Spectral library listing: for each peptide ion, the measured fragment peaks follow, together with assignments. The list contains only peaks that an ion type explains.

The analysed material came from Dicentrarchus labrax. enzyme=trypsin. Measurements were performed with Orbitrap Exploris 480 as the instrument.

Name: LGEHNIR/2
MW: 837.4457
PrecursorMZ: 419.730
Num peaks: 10
158.093 16 y1-NH3
171.114 14 b2
175.119 88 y1
270.157 69 y4++
325.673 31 y5-H2O++
334.678 14 y5++
363.188 100 y6++
539.304 58 y4
668.353 22 y5
725.370 83 y6
Confidence in the match: 0.90